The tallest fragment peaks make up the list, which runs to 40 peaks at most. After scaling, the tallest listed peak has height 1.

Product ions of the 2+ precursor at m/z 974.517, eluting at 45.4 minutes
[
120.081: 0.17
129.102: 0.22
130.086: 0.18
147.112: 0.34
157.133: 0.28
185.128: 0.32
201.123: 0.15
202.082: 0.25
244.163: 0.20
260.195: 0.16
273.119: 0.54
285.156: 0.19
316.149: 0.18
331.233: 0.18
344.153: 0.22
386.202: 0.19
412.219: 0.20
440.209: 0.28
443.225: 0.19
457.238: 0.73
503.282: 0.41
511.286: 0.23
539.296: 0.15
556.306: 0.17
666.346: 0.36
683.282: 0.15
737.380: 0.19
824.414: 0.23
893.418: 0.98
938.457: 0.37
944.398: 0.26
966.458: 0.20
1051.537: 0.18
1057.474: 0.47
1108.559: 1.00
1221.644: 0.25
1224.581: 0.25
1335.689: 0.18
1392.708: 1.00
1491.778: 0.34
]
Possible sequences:
* ALSNAVGNLGLNSAYGDALK	highly likely
PTMs: none
Chemical formula: C84H138N24O29
Calculated monoisotopic mass: 1947.0062 Da
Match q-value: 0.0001
Order not shown by the fragments: A1-L2, S3-N4, G16-D17
Fragment assignments: 147.112 = y1, 260.195 = y2, 331.233 = y3, 503.282 = y5, 666.346 = y6, 737.380 = y7, 824.414 = y8, 938.457 = y9, 1051.537 = y10, 1108.559 = y11, 1221.644 = y12, 1335.689 = y13, 1392.708 = y14, 1491.778 = y15, 185.128 = b2, 386.202 = b4, 457.238 = b5, 556.306 = b6, 129.102 = y1-H2O, 130.086 = y1-NH3, 440.209 = b5-NH3, 157.133 = a2, 244.163 = a3, 201.123 = int LS, 202.082 = int SN, 273.119 = int SNA, 285.156 = int NAV
Another precursor seems to contribute: DLSLC(+57.02)HSMIPLGSC(+57.02)TMK (2+, m/z 975.45): 316.149 = b3, 683.282 = y6, 893.418 = y8, 944.398 = b8, 1057.474 = b9, 1224.581 = y11

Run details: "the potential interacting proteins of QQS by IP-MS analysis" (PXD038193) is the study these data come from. Organism of origin: Arabidopsis thaliana. The sample: material: anthers; time: flower stage 12-15; genotype: wild type; extract: anti-FLAG immunoprecipitation. Proteolytic enzyme: trypsin. Mass spectrometer: LTQ. Fragmentation method: HCD.